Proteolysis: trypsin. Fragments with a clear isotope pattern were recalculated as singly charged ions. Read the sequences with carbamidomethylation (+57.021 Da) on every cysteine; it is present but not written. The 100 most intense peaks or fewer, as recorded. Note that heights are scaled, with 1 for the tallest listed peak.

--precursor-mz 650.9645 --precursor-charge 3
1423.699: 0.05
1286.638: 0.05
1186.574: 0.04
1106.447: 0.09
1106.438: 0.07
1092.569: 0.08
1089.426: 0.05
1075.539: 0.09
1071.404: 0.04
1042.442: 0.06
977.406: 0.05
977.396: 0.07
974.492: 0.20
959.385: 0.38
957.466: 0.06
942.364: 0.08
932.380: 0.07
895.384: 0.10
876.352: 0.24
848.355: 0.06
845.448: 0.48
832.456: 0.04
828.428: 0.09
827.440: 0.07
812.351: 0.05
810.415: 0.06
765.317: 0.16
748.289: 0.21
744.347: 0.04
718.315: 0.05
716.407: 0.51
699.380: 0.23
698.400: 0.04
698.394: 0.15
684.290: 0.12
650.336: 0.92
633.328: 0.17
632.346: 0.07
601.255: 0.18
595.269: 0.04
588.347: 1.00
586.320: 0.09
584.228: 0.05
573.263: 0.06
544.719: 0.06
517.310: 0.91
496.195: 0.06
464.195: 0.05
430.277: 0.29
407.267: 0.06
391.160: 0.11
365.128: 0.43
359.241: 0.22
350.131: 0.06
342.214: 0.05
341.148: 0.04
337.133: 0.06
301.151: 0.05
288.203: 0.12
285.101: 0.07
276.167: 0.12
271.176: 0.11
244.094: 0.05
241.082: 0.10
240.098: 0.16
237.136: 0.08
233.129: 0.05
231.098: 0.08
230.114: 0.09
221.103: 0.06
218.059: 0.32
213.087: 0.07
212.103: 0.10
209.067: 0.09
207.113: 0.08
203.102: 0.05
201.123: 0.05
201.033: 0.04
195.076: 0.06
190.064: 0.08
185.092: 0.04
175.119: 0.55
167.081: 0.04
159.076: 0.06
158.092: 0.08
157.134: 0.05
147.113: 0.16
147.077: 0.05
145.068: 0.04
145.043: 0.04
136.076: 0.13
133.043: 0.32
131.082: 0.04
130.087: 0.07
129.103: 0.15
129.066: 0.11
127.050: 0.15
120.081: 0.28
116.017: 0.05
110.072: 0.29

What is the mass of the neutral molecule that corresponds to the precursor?
1949.872 Da [(m/z − 1.00728) × 3].

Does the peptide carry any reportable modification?
Yes, the peptide has oxidation on M6.

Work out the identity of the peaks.
| m/z | ion |
|---|---|
| 588.347 | y6 |
| 517.310 | y5 |
| 175.119 | y1 |
| 716.407 | y7 |
| 845.448 | y8 |
| 365.128 | b3 |
| 959.385 | b8-H2O |
| 133.043 | a1 |
| 218.059 | b2 |
| 110.072 | immonium H |
| 430.277 | y4 |
| 120.081 | immonium F |
| 876.352 | b7 |
| 699.380 | y7-NH3 |
| 359.241 | y3 |
| 748.289 | b6 |
| 974.492 | y9 |
| 601.255 | b5 |
| 698.394 | y7-H2O |
| 288.203 | y2 |
| 684.290 | b6-CH4SO |
| 271.176 | y2-NH3 |
| 212.103 | int QT-H2O |
| 1075.539 | y10 |
| 230.114 | int QT |
| 828.428 | y8-NH3 |
| 231.098 | int TE |
| 158.092 | y1-NH3 |
| 190.064 | a2 |
| 237.136 | int VH |
| 285.101 | int HM(ox) |
| 977.396 | b8 |
| 1106.438 | b9 |
| 213.087 | int TE-H2O |
| 827.440 | y8-H2O |
| 957.466 | y9-NH3 |
| 1042.442 | b9-CH4SO |
| 337.133 | a3 |
| 544.719 | b9-H2O 2+ |
| 159.076 | int AS |
| 848.355 | a7 |
| 573.263 | a5 |
| 203.102 | int TE-CO |
| 301.151 | int ASAA |
| 342.214 | y3-NH3 |
| 1423.699 | y13-CH4SO |
| 464.195 | b4 |
| 812.351 | b7-CH4SO |
| 1286.638 | y12-CH4SO |
| 131.082 | int AS-CO |
| 1186.574 | y11-NH3 |
| 744.347 | y13 2+ |

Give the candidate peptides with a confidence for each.
CGFVHM(ox)QTEEQASAAIR
Probability correct: 99%

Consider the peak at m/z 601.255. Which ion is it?
The ion observed at m/z 601.255 is b5. It represents the first 5 residues (CGFVH), charge 1+.

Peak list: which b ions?
b2, b3, b4, b5, b6, b7, b8 and b9.

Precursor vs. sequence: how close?
Computed m/z 650.9647, giving -0.4 ppm error.

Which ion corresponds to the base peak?
At m/z 588.347 the ion is y6, which denotes the last 6 residues (ASAAIR), charge 1+.